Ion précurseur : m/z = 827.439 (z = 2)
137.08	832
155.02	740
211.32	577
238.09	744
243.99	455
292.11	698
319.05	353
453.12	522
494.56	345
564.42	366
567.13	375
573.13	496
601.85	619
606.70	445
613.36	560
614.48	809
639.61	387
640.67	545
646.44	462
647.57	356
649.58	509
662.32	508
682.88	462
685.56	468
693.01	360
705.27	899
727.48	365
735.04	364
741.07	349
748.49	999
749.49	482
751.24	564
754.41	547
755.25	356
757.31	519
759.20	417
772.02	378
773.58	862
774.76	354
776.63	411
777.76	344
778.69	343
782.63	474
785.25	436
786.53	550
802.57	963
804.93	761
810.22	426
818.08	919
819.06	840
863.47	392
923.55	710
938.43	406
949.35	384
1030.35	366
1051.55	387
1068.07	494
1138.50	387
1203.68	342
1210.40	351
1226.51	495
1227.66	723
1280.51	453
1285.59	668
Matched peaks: 155.02: y1, 292.11: y2, 614.48: y5, 685.56: y6, 786.53: y7, 923.55: y8, 1051.55: y9, 1138.50: y10, 1285.59: y11, 748.49: y13++, 1226.51: b12, 137.08: y1-H2O, 238.09: b3-H2O
Best candidate: ASPLFSQHTAADK[Label:13C(6)15N(2)]HK[Label:13C(6)15N(2)], very strong
Molecular formula: C60[13C]12H112N18[15N]4O22
Theoretical neutral mass: 1652.8606 Da
Protein match: Pre-rRNA-processing protein TSR1 homolog (TSR1, Q2NL82)
Protein positions: 625-639
Organism: Homo sapiens
Residues the ladder does not order: A1-S2, P3-L4, A11-D12

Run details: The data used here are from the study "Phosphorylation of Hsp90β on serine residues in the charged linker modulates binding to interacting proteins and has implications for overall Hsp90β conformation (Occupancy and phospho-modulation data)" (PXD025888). The sample analysed here came from Homo sapiens. The spectra were recorded on Orbitrap Fusion. Fragments were measured at unit resolution, so match them within 0.5 m/z.